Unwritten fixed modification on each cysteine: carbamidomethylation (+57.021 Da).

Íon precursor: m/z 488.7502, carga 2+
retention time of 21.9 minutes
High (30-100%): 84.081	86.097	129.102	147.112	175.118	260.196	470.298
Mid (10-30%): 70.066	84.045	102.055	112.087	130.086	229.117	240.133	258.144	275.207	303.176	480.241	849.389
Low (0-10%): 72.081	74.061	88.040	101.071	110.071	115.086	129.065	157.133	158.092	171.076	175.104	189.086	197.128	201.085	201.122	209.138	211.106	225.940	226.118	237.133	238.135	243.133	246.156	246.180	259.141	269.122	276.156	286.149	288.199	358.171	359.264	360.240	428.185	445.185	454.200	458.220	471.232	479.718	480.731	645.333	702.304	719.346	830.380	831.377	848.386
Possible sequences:
* KEEAEDKK (98%)
Mods: none | Mass error: -1.5 ppm | Explained intensity: 48% | Bond coverage: 5 of 7 | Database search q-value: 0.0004 | Neutral mass: 975.486 Da | Order not fixed by the main ion series: E3-A4, E5-D6
Annotation:
147.112 y1
275.207 y2
719.346 y6
848.386 y7
258.144 b2
458.220 b4
702.304 b6
830.380 b7
129.102 y1-H2O
130.086 y1-NH3
831.377 y7-NH3
240.133 b2-H2O
480.241 prec-NH3(2+)
84.045 immonium E-H2O
84.081 immonium K-NH3
88.040 immonium D
102.055 immonium E

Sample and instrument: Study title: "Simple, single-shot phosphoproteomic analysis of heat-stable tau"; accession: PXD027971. Organisms in this study: Macaca mulatta and Rattus norvegicus. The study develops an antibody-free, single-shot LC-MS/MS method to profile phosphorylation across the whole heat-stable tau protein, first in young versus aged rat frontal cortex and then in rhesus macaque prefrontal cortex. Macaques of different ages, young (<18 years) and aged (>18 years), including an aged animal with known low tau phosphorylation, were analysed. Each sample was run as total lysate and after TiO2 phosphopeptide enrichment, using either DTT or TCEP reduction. Experimental condition: material: dorsolateral prefrontal cortex; time: 28.6 years of age; age group: aged; extract: heat-stable fraction, total lysate (unenriched). Proteins were proteolysed with trypsin. Acquisition was done on Q Exactive.